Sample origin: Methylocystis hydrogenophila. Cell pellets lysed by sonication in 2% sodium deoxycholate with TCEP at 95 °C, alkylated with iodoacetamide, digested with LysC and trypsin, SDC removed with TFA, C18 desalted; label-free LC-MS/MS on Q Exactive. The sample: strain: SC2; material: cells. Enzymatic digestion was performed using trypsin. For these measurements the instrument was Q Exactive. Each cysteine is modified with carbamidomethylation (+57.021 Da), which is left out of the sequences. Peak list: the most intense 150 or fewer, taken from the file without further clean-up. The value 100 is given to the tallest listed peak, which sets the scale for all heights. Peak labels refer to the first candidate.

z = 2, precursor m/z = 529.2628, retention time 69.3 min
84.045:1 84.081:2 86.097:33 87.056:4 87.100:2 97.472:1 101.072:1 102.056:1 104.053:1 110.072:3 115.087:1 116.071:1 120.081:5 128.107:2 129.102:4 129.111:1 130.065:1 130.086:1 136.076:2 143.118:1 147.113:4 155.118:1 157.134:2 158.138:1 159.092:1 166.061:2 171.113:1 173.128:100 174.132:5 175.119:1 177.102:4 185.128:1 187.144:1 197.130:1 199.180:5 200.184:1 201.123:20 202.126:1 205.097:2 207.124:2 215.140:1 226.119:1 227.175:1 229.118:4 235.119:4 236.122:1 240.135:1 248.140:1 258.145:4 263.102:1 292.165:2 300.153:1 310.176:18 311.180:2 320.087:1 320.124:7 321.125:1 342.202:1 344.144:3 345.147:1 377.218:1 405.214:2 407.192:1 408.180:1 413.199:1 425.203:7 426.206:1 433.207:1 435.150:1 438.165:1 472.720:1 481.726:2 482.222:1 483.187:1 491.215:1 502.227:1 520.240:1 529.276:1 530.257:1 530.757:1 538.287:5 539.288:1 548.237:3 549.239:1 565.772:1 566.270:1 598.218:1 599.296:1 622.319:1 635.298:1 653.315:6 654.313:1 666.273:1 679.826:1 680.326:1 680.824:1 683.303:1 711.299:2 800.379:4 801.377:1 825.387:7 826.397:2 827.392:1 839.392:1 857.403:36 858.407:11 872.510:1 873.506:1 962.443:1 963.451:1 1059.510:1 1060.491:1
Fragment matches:
173.128	a2
857.403	y7
86.097	Imm-L/I
201.123	b2
310.176	y2
858.407	y7 isotope
425.203	y3
320.124	int. GFD
653.315	y5
120.081	Imm-F
538.287	y4
174.132	a2 isotope
147.113	y1
800.379	y6
129.102	y1-H2O
258.145	b3
177.102	int. GF-CO
229.118	int. DI
344.144	int. DID
136.076	Imm-Y
205.097	int. GF
84.081	Imm-K-NH3
311.180	y2 isotope
292.165	y2-H2O
405.214	b4
87.100	Imm-L/I isotope
654.313	y5 isotope
130.086	y1-NH3
202.126	b2 isotope
539.288	y4 isotope
426.206	y3 isotope
171.113	int. LG
433.207	int. LGFD
801.377	y6 isotope
377.218	a4
520.240	b5
321.125	int. GFD isotope
263.102	int. FD
407.192	y3-H2O
839.392	y7-H2O
345.147	int. DID isotope
491.215	int. FDID
143.118	int. LG-CO
502.227	b5-H2O
240.135	b3-H2O
635.298	y5-H2O
408.180	y3-NH3
First choice: SLGFDIDYK (prob. 0.99)
Chemical formula: C49H72N10O16 | Monoisotopic mass: 1056.5128 Da | Matched intensity: 82% | Bonds covered: 7 of 8 | Precursor neutral mass: 1056.511 Da
Likely also present: LLDLAPHPEGGFYR (3+, m/z 528.94): y1 175.119, b2 227.175, b3 342.202, y5 599.296, y7 825.387, y8 962.443